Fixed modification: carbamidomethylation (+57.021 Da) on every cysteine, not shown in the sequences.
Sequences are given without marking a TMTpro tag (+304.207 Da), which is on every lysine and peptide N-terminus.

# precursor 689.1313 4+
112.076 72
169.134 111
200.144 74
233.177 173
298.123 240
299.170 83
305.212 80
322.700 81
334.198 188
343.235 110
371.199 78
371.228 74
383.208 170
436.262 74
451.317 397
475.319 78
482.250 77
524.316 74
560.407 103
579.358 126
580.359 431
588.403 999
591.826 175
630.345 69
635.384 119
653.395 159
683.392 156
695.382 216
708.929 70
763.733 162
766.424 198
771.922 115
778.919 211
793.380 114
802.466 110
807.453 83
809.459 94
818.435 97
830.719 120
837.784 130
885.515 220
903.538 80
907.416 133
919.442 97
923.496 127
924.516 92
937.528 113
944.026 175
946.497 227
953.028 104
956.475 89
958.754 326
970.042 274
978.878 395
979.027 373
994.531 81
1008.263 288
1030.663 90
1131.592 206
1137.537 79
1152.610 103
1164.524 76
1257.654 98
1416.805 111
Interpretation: LGIPMSVLMGANIASEVADEK (90%)
Modifications: only the fixed ones
Theoretical neutral mass: 2752.5000 Da
Precursor mass error: -1.4 ppm
Share of listed intensity explained: 32%
Bond coverage: 9 of 20
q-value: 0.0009
Protein match: Glycerol-3-phosphate dehydrogenase [NAD(+)], cytoplasmic (GPD1, P21695)
Residues: 140-160
Organism: Homo sapiens
Neutral mass: 2752.496 Da
Order not shown by the fragments: L1-G2, P4-S6, V7-I13, A14-S15, E16-V17
Annotated peaks: 299.170 = internal ANI | 305.212 = intact tag | 451.317 = y1 | 475.319 = b2 | 560.407 = a3 | 580.359 = y2 | 588.403 = b3 | 695.382 = y3 | 766.424 = y4 | 885.515 = b6-H2O | 903.538 = b6 | 994.531 = y6 | 1131.592 = y19-NH3++ | 1152.610 = y8

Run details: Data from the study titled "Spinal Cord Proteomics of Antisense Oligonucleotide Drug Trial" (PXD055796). Material from Homo sapiens was analysed. Peptides were generated by digestion with trypsin. Acquisition details: instrument Orbitrap Astral, fragmentation HCD.